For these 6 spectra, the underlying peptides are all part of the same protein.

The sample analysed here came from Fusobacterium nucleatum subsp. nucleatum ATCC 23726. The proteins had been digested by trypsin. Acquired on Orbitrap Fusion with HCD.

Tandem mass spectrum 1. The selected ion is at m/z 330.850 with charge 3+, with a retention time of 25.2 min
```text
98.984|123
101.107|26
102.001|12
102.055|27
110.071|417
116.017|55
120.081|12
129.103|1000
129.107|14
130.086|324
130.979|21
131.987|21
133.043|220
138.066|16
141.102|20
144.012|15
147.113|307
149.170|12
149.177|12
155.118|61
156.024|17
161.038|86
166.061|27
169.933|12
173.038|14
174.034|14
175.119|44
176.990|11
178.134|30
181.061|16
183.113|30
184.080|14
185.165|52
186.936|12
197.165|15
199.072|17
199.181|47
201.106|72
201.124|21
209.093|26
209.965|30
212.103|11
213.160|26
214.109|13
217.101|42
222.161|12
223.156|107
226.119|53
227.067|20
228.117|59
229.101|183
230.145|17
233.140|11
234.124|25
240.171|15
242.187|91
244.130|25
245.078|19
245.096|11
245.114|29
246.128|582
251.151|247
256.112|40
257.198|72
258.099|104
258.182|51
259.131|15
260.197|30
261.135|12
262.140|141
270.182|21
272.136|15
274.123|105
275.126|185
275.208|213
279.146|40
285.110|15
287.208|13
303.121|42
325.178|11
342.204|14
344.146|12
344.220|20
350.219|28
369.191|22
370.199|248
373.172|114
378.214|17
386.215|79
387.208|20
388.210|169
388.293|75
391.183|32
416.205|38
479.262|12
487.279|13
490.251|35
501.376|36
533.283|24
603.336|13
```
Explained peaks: 147.11: y_1, 262.14: y_2, 391.18: y_3, 490.25: y_4, 603.34: y_5, 251.15: b_2, 388.21: b_3, 129.10: y_1-H2O, 130.09: y_1-NH3, 244.13: y_2-H2O, 245.11: y_2-NH3, 373.17: y_3-H2O, 233.14: b_2-H2O, 370.20: b_3-H2O, 223.16: a_2, 325.18: precursor-NH3+++, 342.20: internal LVE, 344.15: internal VED, 350.22: internal HLV, 479.26: internal HLVE, 487.28: internal HHLV, 101.11: imm. K, 102.06: imm. E, 110.07: imm. H
Best match: LHHLVEDK
Reliability: 99%

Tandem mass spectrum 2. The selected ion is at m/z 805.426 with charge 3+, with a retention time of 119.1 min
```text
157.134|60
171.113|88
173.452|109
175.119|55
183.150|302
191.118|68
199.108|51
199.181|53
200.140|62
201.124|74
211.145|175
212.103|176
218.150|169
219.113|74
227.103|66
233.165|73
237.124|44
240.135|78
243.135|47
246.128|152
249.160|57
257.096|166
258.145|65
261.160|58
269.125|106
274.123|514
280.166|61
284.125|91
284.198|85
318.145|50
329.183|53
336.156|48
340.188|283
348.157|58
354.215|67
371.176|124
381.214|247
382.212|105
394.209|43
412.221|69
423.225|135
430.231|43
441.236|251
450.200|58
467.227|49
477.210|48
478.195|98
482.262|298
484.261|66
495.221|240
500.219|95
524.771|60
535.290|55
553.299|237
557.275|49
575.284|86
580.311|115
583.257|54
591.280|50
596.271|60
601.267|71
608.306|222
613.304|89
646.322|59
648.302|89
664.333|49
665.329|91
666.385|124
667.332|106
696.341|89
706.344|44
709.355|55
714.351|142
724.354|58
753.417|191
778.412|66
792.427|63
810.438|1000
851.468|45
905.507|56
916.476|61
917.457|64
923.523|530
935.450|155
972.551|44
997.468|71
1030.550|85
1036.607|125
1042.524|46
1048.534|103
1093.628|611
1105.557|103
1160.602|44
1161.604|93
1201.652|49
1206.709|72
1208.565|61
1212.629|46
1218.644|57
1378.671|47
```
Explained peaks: 218.15: y_2, 381.21: y_3, 482.26: y_4, 553.30: y_5, 666.39: y_6, 753.42: y_7, 810.44: y_8, 923.52: y_9, 1036.61: y_10, 1093.63: y_11, 1206.71: y_12, 274.12: b_2, 371.18: b_3, 484.26: b_4, 613.30: b_5, 714.35: b_6, 997.47: b_9, 1208.57: b_11, 1378.67: b_13, 200.14: y_2-H2O, 201.12: y_2-NH3, 535.29: y_5-H2O, 792.43: y_8-H2O, 905.51: y_9-H2O, 696.34: b_6-H2O, 246.13: a_2, 171.11: internal IG, 183.15: internal PI-CO, 199.11: internal TP, 211.15: internal PI, 212.10: internal PN, 227.10: internal PE, 240.14: internal IGS-H2O, 243.14: internal IE, 258.15: internal IGS, 269.13: internal GPN, 284.13: internal PEG, 284.20: internal IGL, 318.15: internal ATY-H2O, 329.18: internal GSLA, 336.16: internal ATY, 340.19: internal PIE, 382.21: internal GPNI, 441.24: internal PIET, 495.22: internal PEGPN, 500.22: internal C[+57.0215]PIE, 608.31: internal PEGPNI, 667.33: internal PIETPE
Best match: IC[+57.0215]PIETPEGPNIGLIGSLATYAK
Reliability: 99%

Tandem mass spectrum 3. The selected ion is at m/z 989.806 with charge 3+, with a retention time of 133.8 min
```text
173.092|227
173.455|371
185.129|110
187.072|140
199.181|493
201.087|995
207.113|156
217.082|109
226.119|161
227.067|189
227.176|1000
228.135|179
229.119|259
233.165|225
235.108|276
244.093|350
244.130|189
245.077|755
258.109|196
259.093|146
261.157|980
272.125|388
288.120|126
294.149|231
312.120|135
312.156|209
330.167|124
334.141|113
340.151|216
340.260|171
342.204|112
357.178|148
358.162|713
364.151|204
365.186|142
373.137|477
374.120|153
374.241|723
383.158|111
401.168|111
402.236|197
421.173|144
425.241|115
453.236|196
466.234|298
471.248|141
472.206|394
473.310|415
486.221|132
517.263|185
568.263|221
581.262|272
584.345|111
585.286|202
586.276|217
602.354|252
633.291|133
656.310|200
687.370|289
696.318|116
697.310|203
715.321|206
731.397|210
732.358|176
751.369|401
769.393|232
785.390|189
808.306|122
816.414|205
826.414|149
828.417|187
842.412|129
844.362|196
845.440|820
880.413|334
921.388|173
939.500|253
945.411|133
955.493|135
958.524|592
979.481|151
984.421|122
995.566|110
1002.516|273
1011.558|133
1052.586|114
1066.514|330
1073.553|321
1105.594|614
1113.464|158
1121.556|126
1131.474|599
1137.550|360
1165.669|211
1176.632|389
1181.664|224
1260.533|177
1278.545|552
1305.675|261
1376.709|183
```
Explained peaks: 261.16: y_2, 374.24: y_3, 473.31: y_4, 602.35: y_5, 731.40: y_6, 845.44: y_7, 958.52: y_8, 1105.59: y_9, 1176.63: y_10, 1305.68: y_11, 1376.71: y_12, 245.08: b_2, 358.16: b_3, 471.25: b_4, 586.28: b_5, 715.32: b_6, 844.36: b_7, 945.41: b_8, 1131.47: b_10, 1278.55: b_11, 244.13: y_2-NH3, 584.35: y_5-H2O, 828.42: y_7-NH3, 227.07: b_2-H2O, 340.15: b_3-H2O, 453.24: b_4-H2O, 568.26: b_5-H2O, 697.31: b_6-H2O, 984.42: b_9-H2O, 1113.46: b_10-H2O, 1260.53: b_11-H2O, 217.08: a_2, 330.17: a_3, 173.09: internal AE-CO, 185.13: internal IA, 187.07: internal GE, 201.09: internal AE, 228.14: internal IN, 229.12: internal DI, 244.09: internal NE, 259.09: internal EE, 272.13: internal AEA, 288.12: internal ETG, 334.14: internal GEF, 342.20: internal DIL, 357.18: internal INE, 373.14: internal NEE, 374.12: internal DEE, 401.17: internal AEAE, 472.21: internal NEEV, 486.22: internal INEE
Best match: EDILDEETGEFIAEAEAFINEEVINK
Reliability: 99%
Further peaks fit a co-eluting peptide: ILIPM[+15.9949]INEAIGIYAEGIASVEGIDTAM[+15.9949]K (3+), giving 227.18: b_2, 294.15: y_2, 340.26: b_3, 365.19: y_3, 466.23: y_4, 581.26: y_5, 751.37: y_7, 880.41: y_8, 979.48: y_9, 1011.56: b_9, 1066.51: y_10, 1137.55: y_11, 1181.66: b_11

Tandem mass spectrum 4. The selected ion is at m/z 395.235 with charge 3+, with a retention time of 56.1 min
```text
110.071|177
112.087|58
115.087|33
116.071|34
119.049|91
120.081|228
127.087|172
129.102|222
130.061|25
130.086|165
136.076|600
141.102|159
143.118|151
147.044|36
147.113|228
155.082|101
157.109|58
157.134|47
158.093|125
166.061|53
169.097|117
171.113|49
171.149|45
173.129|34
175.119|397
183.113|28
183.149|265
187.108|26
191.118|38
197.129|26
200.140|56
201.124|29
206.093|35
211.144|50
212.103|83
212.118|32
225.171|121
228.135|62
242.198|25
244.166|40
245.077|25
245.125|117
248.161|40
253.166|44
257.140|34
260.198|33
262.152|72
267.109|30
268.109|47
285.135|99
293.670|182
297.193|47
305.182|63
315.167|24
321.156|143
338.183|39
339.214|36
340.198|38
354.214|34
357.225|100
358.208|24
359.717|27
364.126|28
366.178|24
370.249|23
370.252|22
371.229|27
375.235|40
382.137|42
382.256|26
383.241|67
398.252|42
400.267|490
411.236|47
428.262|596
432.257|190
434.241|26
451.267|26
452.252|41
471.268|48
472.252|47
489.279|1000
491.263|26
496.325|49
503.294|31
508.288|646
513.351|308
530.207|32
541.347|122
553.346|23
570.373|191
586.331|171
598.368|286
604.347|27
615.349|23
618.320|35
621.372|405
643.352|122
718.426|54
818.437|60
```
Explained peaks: 175.12: y_1, 262.15: y_2, 375.24: y_3, 432.26: y_4, 489.28: y_5, 586.33: y_6, 293.67: y_6++, 643.35: y_7, 357.23: b_3, 428.26: b_4, 541.35: b_5, 598.37: b_6, 157.11: y_1-H2O, 158.09: y_1-NH3, 245.13: y_2-NH3, 358.21: y_3-NH3, 471.27: y_5-H2O, 472.25: y_5-NH3, 253.17: b_2-NH3, 127.09: b_2-NH3++, 339.21: b_3-H2O, 340.20: b_3-NH3, 411.24: b_4-NH3, 242.20: a_2, 400.27: a_4, 513.35: a_5, 570.37: a_6, 212.10: internal GPG, 228.14: internal GGL, 315.17: internal GGLS, 112.09: imm. R-NH3
Best match: RISALGPGGLSR
Reliability: 99%

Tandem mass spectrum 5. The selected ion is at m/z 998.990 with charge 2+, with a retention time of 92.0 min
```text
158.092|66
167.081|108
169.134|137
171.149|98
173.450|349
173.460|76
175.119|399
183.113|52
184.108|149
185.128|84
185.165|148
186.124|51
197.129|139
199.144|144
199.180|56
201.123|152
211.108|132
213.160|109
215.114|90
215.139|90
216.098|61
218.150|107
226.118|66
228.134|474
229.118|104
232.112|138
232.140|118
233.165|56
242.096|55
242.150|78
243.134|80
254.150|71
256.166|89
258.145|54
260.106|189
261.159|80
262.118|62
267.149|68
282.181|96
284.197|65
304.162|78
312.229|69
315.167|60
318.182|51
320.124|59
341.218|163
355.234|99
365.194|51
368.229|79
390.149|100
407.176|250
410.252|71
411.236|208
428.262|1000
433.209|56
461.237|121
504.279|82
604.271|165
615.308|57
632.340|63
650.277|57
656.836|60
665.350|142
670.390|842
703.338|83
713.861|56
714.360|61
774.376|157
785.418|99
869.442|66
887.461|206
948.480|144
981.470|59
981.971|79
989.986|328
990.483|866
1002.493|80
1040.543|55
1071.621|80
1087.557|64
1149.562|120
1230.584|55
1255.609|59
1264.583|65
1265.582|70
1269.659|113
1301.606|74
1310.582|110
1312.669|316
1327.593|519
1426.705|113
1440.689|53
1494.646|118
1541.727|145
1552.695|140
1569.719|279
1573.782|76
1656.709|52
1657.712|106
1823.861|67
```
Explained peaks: 175.12: y_1, 232.14: y_2, 428.26: y_4, 670.39: y_6, 785.42: y_7, 948.48: y_8, 665.35: y_11++, 869.44: y_14++, 260.11: b_2, 407.18: b_3, 1327.59: b_10, 1569.72: b_12, 158.09: y_1-NH3, 215.11: y_2-NH3, 410.25: y_4-H2O, 411.24: y_4-NH3, 1087.56: y_9-NH3, 1312.67: y_11-NH3, 656.84: y_11-NH3++, 1426.71: y_12-NH3, 713.86: y_12-NH3++, 1573.78: y_13-NH3, 242.10: b_2-H2O, 390.15: b_3-NH3, 650.28: b_5-H2O, 1552.70: b_12-NH3, 232.11: a_2, 1541.73: a_12, 989.99: precursor-H2O++, 990.48: precursor-NH3++, 169.13: internal PV-CO, 197.13: internal PV, 201.12: internal DL-CO, 215.14: internal LE-CO, 226.12: internal PQ, 229.12: internal DL, 243.13: internal LE, 254.15: internal PVG, 262.12: internal FN, 714.36: y_12-NH3++ isotope
Best match: QMFFNPQRYDLEPVGR
Reliability: 99%

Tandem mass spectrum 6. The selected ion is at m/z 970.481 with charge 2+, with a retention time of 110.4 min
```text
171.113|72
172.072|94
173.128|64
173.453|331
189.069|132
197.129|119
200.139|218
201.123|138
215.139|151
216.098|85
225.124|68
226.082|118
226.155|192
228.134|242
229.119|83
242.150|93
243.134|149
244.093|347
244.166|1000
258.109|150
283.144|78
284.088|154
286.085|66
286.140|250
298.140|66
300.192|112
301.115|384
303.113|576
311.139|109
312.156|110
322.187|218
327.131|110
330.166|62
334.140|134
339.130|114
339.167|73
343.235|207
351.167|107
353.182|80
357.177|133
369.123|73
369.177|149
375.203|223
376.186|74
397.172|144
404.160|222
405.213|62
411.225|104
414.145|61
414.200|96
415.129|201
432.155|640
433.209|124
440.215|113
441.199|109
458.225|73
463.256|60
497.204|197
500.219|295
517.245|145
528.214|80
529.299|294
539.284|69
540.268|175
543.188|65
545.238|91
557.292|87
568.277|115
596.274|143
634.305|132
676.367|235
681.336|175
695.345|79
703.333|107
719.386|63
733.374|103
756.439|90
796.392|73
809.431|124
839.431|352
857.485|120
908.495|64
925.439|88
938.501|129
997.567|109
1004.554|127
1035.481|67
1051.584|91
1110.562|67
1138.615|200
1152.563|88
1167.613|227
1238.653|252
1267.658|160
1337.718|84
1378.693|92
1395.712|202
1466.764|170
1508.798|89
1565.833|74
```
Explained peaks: 244.17: y_2, 343.24: y_3, 529.30: y_5, 676.37: y_6, 839.43: y_7, 938.50: y_8, 1051.58: y_9, 1138.62: y_10, 1267.66: y_11, 1395.71: y_12, 1508.80: y_13, 189.07: b_2, 303.11: b_3, 432.16: b_4, 545.24: b_5, 226.16: y_2-H2O, 1378.69: y_12-NH3, 286.09: b_3-NH3, 414.15: b_4-H2O, 415.13: b_4-NH3, 528.21: b_5-NH3, 404.16: a_4, 517.25: a_5, 286.14: internal GEV, 300.19: internal SLV, 301.12: internal GNE, 312.16: internal ESL-H2O, 330.17: internal ESL, 334.14: internal FGE, 339.17: internal NEI-H2O, 357.18: internal NEI, 414.20: internal GNEI, 433.21: internal FGEV, 458.23: internal IQES, 463.26: internal SLVY, 497.20: internal YFGE
Best match: MGNEIQESLVYFGEVPK
Reliability: 99%

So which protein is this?
DNA-directed RNA polymerase subunit beta (rpoB, Q8RHI6).

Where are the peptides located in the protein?
MGNEIQESLVYFGEVPK (109-125), EDILDEETGEFIAEAEAFINEEVINK (257-282), QMFFNPQRYDLEPVGR (343-358), RISALGPGGLSR (487-498), ICPIETPEGPNIGLIGSLATYAK (516-538), LHHLVEDK (1034-1041).

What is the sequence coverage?
A total of 102 of 1184 residues (9%).